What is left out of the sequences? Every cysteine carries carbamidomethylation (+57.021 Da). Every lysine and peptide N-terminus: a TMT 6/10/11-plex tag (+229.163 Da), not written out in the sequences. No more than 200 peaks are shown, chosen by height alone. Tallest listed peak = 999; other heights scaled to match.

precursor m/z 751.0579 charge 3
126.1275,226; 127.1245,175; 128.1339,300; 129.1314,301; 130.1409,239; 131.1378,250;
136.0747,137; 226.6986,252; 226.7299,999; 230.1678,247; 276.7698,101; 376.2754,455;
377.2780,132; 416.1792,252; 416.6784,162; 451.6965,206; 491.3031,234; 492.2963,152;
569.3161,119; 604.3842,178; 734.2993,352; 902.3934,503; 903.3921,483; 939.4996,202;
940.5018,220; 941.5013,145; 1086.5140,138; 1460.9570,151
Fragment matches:
y(1) +K: 376.2754
y(2) +D: 491.3031
y(3) +I: 604.3842
y(6) +GDY: 939.4996
b(4): 734.2993
b(6) +PA: 902.3934
b(8) +LA: 1086.5140
imm Y: 136.0747
cleaved tag: 230.1678
reporter ion: 126.1275
reporter ion: 127.1245
reporter ion: 128.1339
reporter ion: 129.1314
reporter ion: 130.1409
reporter ion: 131.1378
y(1) isotope: 377.2780
b(6) isotope: 903.3921
y(6) isotope: 940.5018
y(6) 2nd isotope: 941.5013
Hits:
  NDCDPALALLGDYIDK 90%
Elemental formula: C93[13C]8H161N21[15N]2O32S; Monoisotopic mass: 2250.1608 Da; Precursor error: -4.0 ppm; Explained intensity: 67%; Backbone bonds with an ion: 7 of 15; From protein: 26S proteasome non-ATPase regulatory subunit 2 homolog A (RPN1A, Q9SIV2); Position in protein: 462-477; Protein's organism: Arabidopsis thaliana

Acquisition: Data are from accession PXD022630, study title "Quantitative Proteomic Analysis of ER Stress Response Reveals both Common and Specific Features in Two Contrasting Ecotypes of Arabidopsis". Sample origin: Arabidopsis thaliana. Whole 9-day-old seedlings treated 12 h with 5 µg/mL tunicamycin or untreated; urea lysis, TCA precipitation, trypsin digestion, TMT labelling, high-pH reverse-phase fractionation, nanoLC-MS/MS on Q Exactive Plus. Recorded for this sample: material: whole seedlings. Protease: trypsin. The fragments were produced by HCD.